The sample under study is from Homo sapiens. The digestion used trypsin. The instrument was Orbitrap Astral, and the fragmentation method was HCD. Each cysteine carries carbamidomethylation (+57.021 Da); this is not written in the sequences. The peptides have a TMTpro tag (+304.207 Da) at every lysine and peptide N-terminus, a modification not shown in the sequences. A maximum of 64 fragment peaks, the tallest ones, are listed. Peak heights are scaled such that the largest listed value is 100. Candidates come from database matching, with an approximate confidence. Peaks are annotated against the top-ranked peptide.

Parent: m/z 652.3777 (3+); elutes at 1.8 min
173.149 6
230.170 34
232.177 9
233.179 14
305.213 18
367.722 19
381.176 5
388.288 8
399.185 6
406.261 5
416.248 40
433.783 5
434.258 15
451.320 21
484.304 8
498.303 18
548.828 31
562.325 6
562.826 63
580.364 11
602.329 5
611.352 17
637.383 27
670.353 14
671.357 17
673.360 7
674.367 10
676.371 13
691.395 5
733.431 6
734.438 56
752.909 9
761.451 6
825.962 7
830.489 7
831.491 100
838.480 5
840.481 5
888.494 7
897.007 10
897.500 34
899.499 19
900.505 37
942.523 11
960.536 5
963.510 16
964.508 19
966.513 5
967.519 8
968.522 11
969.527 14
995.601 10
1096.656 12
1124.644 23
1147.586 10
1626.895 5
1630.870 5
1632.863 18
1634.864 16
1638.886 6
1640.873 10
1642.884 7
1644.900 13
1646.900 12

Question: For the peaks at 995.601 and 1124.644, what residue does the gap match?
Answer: The distance between the peaks is 129.043, which fits the residue mass of glutamate (E), 129.043.

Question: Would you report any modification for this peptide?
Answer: No, nothing to report.

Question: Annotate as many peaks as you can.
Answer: y(1)+ +K (451.320), y(2)+ +E (580.364), y(3)+ +G (637.383), y(4)+ +P (734.438), y(4)++ (367.722), y(5)+ +P (831.491), y(5)++ (416.248), y(6)+ +E (960.536), b(1)+ +E (434.258), b(2)++ +K (433.783), b(3)+ +E (995.601), b(3)++ (498.303), b(4)+ +E (1124.644), b(4)++ (562.826), b(5)++ +P (611.352), b(8)++ +PGE (752.909), y(6)-H2O+ (942.523), a(1)+ (406.261), a(4)+ (1096.656), internal EPPG (381.176), internal KEE (691.395), intact tag (305.213)

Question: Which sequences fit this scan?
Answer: EKEEPPGEK (99%)

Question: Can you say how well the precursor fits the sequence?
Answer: Error -4.1 ppm vs. calculated m/z 652.3804.

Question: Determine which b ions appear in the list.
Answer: b1, b2, b3, b4, b5 and b8.